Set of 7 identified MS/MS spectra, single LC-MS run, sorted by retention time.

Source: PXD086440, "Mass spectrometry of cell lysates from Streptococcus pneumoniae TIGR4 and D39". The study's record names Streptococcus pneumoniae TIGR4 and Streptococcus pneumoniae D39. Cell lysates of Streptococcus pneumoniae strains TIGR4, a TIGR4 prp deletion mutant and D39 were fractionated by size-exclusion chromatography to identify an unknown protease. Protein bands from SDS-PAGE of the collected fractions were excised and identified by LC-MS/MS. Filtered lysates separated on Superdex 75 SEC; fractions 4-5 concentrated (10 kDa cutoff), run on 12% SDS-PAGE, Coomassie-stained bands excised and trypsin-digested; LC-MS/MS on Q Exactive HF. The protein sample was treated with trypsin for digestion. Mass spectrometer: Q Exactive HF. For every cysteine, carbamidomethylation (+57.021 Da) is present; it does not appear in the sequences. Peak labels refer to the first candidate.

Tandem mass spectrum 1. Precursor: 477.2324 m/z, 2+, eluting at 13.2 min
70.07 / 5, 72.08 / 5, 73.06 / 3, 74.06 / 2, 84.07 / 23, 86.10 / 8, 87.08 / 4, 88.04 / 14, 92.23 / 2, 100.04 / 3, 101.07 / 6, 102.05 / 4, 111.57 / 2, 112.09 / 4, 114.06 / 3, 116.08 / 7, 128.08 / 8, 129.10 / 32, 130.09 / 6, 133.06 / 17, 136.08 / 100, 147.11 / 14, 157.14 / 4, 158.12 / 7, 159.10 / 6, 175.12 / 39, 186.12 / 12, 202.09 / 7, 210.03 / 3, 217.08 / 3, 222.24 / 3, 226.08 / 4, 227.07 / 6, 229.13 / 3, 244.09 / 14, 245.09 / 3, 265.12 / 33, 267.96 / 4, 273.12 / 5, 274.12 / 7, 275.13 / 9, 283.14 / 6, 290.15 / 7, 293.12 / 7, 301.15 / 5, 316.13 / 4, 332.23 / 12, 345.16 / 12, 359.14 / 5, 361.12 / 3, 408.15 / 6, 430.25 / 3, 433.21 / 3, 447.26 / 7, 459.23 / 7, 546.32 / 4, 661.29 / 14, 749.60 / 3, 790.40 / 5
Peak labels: Imm-V = 72.08, Imm-E = 102.05, y1-NH3 = 130.09, Imm-Y = 136.08, y1 = 147.11, a2 = 265.12, b2 = 293.12, int DGK = 301.15, y3 = 332.23, b3 = 408.15, y4 = 447.26, y5 = 546.32, y7 = 790.40
Candidate sequences:
  YEDVDGKK [0.99]
Elemental formula: C41H64N10O16; Theoretical neutral mass: 952.4502 Da; Intensity explained: 37%; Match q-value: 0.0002; Source protein: Phosphoglycerate kinase (pgk, Q04LZ5)

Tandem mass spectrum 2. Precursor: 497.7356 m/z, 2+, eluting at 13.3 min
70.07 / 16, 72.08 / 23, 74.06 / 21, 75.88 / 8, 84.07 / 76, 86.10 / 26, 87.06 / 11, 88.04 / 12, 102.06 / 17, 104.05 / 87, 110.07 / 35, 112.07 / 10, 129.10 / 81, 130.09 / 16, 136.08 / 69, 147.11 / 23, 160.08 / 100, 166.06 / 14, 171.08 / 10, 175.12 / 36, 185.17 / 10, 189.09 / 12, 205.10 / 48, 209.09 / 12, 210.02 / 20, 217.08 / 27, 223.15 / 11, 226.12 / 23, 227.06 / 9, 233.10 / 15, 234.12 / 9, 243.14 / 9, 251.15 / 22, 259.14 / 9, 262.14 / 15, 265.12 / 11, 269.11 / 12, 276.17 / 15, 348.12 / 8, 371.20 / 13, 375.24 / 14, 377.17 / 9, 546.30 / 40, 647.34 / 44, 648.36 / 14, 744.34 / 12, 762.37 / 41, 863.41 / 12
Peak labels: Imm-V = 72.08, Imm-T = 74.06, Imm-N = 87.06, Imm-D = 88.04, Imm-M = 104.05, y1 = 175.12, a2 = 205.10, b2 = 233.10, y2-NH3 = 259.14, y2 = 276.17, b3 = 348.12, y3 = 375.24, y5 = 546.30, y6 = 647.34, y7 = 762.37, y8 = 863.41
Candidate sequences:
  MTDTGNVTR [0.99]
Elemental formula: C38H67N13O16S; Theoretical neutral mass: 993.4549 Da; Intensity explained: 37%; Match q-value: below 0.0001; Source protein: Cell wall-associated serine protease PrtA (prtA, A0A0H2ZRA8)

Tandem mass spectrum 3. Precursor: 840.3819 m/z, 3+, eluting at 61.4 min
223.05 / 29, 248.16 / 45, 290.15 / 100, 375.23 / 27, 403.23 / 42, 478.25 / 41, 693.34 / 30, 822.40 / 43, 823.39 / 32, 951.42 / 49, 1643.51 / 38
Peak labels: y2 = 248.16, b3 = 290.15, a4 = 375.23, b4 = 403.23, y4 = 478.25, y6 = 693.34, y8 = 951.42
Candidate sequences:
  AAFLLYDKDDTGEEEESQTETK [0.90]
Elemental formula: C107H163N25O45; Theoretical neutral mass: 2518.1235 Da; Intensity explained: 70%; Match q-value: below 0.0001; Source protein: ATP-dependent helicase/nuclease subunit A (addA, Q04KF8)

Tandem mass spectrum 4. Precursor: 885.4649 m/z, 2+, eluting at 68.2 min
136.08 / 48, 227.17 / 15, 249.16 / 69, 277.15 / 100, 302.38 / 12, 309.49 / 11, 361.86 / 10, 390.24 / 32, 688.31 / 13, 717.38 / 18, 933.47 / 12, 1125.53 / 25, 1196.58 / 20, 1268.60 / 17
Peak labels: Imm-Y = 136.08, int IL = 227.17, a2 = 249.16, b2 = 277.15, b3 = 390.24, y7 = 717.38, y11 = 1125.53, y12 = 1196.58
Candidate sequences:
  IYILAAGTSYHAGFASK [0.90]
Elemental formula: C83H124N20O23; Theoretical neutral mass: 1768.9148 Da; Intensity explained: 81%; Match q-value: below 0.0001; Source protein: Glutamine--fructose-6-phosphate aminotransferase [isomerizing] (glmS, Q97SQ9)

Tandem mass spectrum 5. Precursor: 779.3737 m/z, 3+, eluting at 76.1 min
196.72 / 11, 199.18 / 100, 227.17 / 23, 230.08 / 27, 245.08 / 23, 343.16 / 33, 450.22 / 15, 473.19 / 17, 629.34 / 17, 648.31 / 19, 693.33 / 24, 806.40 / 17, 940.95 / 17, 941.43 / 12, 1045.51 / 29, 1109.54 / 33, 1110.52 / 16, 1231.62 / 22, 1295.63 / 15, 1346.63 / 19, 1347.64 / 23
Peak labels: a2 = 199.18, b2 = 227.17, int ND = 230.08, int DE = 245.08, int LND = 343.16, y5-CH4SO = 629.34, y10++ = 648.31, y5 = 693.33, y15++ = 940.95, y9 = 1109.54, y10-CH4SO = 1231.62
Candidate sequences:
  LLNDLDELDWSESIKDM[+15.9949]QR [0.90]
Elemental formula: C99H158N26O37S; Theoretical neutral mass: 2335.1002 Da; Intensity explained: 66%; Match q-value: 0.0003; Source protein: Leucine--tRNA ligase (leuS, Q04MJ2)

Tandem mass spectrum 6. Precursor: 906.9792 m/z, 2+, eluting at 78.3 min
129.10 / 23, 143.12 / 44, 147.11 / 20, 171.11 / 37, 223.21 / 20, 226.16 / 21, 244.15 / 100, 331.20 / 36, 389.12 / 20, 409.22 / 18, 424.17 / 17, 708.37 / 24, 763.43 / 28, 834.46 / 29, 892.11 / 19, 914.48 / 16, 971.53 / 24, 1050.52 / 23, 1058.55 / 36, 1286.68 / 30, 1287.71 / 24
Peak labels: y1-H2O = 129.10, a2 = 143.12, y1 = 147.11, b2 = 171.11, y2-H2O = 226.16, y3 = 331.20, int LSHA = 409.22, y7 = 763.43, y8 = 834.46, y9 = 971.53, b11 = 1050.52, y10 = 1058.55, y12 = 1286.68
Candidate sequences:
  AVGDALDLSHALAFTSPK [0.90]
Elemental formula: C81H129N21O26; Theoretical neutral mass: 1811.9418 Da; Intensity explained: 60%; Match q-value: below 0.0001; Source protein: L-lactate dehydrogenase (ldh, Q04K99)

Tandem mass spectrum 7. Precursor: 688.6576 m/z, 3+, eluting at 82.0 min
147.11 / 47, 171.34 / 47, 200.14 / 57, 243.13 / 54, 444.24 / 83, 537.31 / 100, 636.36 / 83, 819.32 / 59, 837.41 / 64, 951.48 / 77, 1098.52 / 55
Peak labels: y1 = 147.11, int LE = 243.13, y4 = 537.31, y5 = 636.36, b8 = 819.32, y14++ = 837.41, y8 = 951.48
Candidate sequences:
  TSDSDLEAFFNSNVNYIK [0.90]
Elemental formula: C91H134N22O33; Theoretical neutral mass: 2062.9484 Da; Intensity explained: 67%; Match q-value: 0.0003; Source protein: Valine--tRNA ligase (valS, Q97S45)